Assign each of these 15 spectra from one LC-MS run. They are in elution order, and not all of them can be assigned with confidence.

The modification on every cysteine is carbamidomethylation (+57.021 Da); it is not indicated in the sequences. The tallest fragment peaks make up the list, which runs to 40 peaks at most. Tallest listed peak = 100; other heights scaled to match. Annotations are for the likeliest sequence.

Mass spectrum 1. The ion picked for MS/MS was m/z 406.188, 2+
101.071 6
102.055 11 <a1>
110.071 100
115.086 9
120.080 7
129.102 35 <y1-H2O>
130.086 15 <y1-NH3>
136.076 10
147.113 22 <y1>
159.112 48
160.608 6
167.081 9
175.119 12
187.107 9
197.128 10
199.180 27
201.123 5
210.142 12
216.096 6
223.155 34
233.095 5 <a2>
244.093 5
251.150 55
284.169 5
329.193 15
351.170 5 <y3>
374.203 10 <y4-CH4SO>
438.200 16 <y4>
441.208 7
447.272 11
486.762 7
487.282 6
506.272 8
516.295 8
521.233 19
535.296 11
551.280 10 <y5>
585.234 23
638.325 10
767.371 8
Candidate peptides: {"EMLSGM[Oxidation]K": "90%"}
Intensity explained: 20%
Measured neutral mass: 810.361 Da
Stretches of unproven order: E1-M2, G5-M6

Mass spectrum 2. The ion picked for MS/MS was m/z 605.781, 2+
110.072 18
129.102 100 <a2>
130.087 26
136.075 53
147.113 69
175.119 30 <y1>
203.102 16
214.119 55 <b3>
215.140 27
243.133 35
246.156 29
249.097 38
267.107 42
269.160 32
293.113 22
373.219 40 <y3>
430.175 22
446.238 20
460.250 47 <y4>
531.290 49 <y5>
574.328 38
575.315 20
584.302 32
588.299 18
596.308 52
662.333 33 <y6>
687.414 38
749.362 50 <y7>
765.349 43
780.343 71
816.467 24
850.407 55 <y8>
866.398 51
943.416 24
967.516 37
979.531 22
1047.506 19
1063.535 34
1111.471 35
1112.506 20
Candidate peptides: {"VGGM[Oxidation]TSMASPTR": "95%"}
Intensity explained: 31%
Measured neutral mass: 1209.547 Da
Stretches of unproven order: V1-G3, P10-T11

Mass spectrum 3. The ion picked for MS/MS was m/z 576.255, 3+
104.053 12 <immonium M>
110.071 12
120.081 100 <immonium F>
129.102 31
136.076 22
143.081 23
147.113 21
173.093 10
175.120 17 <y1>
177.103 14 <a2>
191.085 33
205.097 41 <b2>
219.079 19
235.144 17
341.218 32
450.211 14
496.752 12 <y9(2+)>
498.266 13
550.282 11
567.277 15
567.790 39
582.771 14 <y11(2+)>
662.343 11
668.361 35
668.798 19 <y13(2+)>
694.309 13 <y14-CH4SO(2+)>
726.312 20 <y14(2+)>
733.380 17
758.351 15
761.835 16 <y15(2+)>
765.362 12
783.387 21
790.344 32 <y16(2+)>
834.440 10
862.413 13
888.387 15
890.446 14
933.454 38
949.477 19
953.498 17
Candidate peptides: {"FGADGDGDGRVDM[Oxidation]VGSR": "90%"}
Intensity explained: 36%
Measured neutral mass: 1725.743 Da
Stretches of unproven order: G5-D6, G7-D8, G9-S16
Likely also present: QAGLDPETPPK, 2+, precursor 576.80. Ions: y1 (147.113) | y3 (341.218) | y6 (668.361) | y7 (783.387) | y9 (953.498)

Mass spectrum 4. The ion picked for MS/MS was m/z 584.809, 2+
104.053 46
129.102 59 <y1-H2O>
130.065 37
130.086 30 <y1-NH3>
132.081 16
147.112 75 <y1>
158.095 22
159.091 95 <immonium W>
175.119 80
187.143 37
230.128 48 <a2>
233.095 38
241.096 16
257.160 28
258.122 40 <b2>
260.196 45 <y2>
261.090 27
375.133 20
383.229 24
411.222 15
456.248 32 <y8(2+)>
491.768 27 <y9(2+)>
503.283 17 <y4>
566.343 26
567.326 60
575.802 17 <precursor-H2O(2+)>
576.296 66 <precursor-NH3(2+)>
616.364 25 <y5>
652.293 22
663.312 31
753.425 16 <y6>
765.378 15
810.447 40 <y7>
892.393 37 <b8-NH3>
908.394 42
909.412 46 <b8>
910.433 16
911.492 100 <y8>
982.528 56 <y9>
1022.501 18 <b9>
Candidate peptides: {"WATGHLNELK": "99%"}
Intensity explained: 59%
Measured neutral mass: 1167.603 Da
Stretches of unproven order: N7-E8

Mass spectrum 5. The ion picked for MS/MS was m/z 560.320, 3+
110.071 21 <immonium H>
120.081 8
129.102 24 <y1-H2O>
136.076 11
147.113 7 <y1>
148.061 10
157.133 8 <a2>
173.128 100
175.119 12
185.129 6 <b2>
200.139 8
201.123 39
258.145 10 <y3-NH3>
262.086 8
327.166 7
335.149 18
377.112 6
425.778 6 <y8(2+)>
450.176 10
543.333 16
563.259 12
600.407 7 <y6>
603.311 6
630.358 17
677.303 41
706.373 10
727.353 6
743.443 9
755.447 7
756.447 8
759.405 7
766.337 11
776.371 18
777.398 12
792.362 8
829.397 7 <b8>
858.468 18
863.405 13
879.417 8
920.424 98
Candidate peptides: {"IAKDQASDIHILVAGK": "90%"}
Intensity explained: 15%
Measured neutral mass: 1677.938 Da
Stretches of unproven order: I1-A2, K3-D8, I9-H10, I11-G15
Likely also present: SLGSVNLDCR, 2+, precursor 560.78. Ions: y1 (175.119) | b2 (201.123) | y2 (335.149) | y3 (450.176) | y4 (563.259) | y5 (677.303) | y6 (776.371) | y7 (863.405) | y8 (920.424)

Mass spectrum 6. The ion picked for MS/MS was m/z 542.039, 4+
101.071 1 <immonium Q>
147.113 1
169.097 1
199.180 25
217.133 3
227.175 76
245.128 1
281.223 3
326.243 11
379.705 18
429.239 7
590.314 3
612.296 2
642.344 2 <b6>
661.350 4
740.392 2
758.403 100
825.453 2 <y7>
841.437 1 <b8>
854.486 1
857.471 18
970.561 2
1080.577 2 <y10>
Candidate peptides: {"DKDVALAQPFPSAPQAEKPR": "60%", "something unlisted": "40%"}
Measured neutral mass: 2164.127 Da
Likely also present: LLVPAGTEGVK, 2+, precursor 542.32. Ions: y1 (147.113) | b2 (227.175) | b3 (326.243) | y6 (590.314) | y7 (661.350) | y8 (758.403) | y9 (857.471) | y10 (970.561)

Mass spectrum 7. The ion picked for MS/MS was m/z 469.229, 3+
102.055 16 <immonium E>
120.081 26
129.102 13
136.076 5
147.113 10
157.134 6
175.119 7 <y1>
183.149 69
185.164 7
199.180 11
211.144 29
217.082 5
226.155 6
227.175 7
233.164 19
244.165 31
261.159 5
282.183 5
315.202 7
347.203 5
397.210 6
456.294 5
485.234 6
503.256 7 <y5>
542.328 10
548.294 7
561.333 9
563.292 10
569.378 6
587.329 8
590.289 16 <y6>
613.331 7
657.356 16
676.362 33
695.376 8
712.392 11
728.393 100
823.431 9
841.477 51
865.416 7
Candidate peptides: {"SNAIMEAVSGAEAR": "60%", "something unlisted": "40%"}
Measured neutral mass: 1404.665 Da

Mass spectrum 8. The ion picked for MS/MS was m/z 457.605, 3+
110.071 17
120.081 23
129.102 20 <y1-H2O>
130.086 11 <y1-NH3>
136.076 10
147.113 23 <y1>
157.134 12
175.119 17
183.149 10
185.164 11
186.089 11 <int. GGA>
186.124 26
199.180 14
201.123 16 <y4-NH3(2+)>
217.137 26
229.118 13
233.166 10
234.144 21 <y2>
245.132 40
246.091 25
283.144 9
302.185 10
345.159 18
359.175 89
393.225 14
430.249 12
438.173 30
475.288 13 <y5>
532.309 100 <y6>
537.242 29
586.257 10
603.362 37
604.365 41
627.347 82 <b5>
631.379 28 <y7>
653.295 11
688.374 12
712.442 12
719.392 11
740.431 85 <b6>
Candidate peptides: {"IRVEELVGGALSK": "99%"}
Intensity explained: 41%
Measured neutral mass: 1369.793 Da
Stretches of unproven order: I1-E5, G9-L11
Likely also present: HDGQVLDPLFAR, 3+, precursor 456.57. Ions: y1 (175.119) | y3 (393.225) | b4 (438.173) | b5 (537.242) | y5 (603.362)

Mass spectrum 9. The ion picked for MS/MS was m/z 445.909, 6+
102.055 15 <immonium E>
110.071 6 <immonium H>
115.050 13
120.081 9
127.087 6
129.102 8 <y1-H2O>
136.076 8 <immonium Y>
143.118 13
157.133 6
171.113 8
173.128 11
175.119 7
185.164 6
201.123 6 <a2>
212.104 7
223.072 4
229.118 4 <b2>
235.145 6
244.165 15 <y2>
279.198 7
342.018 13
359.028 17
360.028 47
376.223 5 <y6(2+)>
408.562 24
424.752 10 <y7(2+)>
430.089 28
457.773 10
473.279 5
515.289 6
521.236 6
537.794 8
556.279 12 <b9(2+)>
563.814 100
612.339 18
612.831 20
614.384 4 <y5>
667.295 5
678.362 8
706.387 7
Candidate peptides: {"LDYRPVHTELIAEGIDPHKIEPK": "90%"}
Intensity explained: 18%
Measured neutral mass: 2669.410 Da
Stretches of unproven order: L1-D2, Y3-E9, L10-D16, K19-E21, P22-K23

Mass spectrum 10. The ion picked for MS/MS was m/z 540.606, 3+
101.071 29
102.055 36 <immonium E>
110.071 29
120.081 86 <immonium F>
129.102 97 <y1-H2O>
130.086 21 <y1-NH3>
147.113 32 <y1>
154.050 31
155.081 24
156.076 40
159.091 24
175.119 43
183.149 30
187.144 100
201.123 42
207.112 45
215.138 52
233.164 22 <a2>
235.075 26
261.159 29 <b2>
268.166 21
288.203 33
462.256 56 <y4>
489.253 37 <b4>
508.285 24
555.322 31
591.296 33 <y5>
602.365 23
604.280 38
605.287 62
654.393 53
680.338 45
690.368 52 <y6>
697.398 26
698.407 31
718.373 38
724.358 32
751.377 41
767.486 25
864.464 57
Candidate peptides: {"FINNPDEVVEDTVK isolated at M+1": "90%"}
Intensity explained: 31%
Measured neutral mass: 1618.796 Da (M+1 peak)
Stretches of unproven order: F1-I2, P5-V8, D11-V13

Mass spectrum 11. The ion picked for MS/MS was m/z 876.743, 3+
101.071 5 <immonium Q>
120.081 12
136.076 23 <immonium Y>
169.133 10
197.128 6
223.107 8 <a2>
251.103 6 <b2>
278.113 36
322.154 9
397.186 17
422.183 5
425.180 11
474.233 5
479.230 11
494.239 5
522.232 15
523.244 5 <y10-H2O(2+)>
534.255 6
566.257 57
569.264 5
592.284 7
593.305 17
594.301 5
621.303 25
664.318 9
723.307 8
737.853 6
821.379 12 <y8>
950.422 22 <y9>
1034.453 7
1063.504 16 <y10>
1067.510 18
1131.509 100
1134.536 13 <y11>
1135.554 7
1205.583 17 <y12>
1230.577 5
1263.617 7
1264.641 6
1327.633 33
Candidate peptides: {"SYAGKVDGDSESQVAAIESCIADGAK": "60%", "something unlisted": "40%"}
Measured neutral mass: 2627.207 Da
Likely also present: GGYFPVPPVDSAQDM[Oxidation]R, 2+, precursor 876.41. Ions: b3 (278.113) | y2 (322.154) | b4 (425.180) | b5 (522.232) | b6 (621.303) | y6 (723.307) | y9 (1034.453) | y10 (1131.509) | y11 (1230.577) | y12 (1327.633)

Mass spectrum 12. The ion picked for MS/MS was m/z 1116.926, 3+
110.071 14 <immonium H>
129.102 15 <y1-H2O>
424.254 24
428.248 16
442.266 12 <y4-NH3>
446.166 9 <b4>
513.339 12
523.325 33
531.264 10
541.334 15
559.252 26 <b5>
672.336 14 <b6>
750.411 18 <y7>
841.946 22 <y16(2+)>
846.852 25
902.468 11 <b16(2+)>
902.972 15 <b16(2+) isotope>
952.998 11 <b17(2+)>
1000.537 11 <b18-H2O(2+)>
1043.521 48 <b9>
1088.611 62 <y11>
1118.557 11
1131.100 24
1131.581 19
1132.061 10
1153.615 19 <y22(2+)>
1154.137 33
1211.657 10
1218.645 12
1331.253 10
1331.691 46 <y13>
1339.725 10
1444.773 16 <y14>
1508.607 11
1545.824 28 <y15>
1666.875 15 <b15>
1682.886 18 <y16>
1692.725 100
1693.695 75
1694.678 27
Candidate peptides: {"AMENLLQKDPSINVIHTINEPAAVGAYQALK": "90%"}
Intensity explained: 47%
Measured neutral mass: 3347.756 Da
Stretches of unproven order: A1-N4, Q7-D9, P10-I15, N19-E20, P21-V24, G25-K31

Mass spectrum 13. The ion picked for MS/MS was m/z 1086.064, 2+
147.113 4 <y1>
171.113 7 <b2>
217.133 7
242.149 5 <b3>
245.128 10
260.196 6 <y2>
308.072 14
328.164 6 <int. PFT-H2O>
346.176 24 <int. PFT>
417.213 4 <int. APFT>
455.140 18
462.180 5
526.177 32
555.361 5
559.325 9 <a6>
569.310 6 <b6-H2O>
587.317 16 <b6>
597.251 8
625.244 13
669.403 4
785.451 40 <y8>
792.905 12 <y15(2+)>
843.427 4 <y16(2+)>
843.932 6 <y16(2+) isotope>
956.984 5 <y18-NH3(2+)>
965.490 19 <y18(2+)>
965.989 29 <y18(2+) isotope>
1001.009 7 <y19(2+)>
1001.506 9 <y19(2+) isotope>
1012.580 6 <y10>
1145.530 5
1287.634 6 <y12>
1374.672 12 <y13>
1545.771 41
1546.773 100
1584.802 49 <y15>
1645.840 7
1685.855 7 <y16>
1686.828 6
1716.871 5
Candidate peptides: {"GIAPFTPLSCDNLPSNGAVLK": "99%"}
Intensity explained: 52%
Measured neutral mass: 2170.113 Da
Stretches of unproven order: G1-I2, P4-F5, P7-L8, C10-D11, N12-L13, P14-V19
Likely also present: M[Oxidation]CFAVPCEEYVVNPVLAR, 2+, precursor 1085.51. Ions: b2 (308.072) | b3 (455.140) | b4 (526.177) | y5 (555.361) | b5 (625.244) | y6 (669.403) | y13 (1545.771)

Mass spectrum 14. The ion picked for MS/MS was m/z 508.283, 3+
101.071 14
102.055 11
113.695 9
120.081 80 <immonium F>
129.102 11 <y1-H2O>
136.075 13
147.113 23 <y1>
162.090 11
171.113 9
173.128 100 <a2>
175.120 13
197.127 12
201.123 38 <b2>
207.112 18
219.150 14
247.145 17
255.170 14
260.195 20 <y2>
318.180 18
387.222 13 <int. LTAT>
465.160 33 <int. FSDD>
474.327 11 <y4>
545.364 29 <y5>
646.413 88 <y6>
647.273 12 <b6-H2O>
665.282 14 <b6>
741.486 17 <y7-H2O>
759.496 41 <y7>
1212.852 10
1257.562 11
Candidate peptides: {"SLFSDDVLTATILK": "99%"}
Intensity explained: 73%
Measured neutral mass: 1521.827 Da
Stretches of unproven order: S1-L2, F3-D6, T11-I12

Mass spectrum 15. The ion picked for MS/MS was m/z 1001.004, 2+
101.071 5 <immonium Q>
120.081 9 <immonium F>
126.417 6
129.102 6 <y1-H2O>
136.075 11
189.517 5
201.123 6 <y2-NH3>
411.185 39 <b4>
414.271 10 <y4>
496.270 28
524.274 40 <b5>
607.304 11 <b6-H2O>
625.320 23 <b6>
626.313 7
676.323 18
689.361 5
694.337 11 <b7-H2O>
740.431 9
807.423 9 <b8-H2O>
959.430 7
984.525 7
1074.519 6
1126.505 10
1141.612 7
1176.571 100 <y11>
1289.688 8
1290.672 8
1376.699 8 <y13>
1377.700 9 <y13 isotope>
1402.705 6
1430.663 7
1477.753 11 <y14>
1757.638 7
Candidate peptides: {"[Gln->pyro-Glu]-QLADITSLPGMENFSPVAK": "90%"}
Intensity explained: 65%
Measured neutral mass: 1999.993 Da
Stretches of unproven order: Q1-D4, S7-L8, P9-S15, P16-K19

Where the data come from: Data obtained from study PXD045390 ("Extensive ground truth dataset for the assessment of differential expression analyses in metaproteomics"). Peptides were generated by digestion with trypsin. Measured on Orbitrap Exploris 480 (HCD).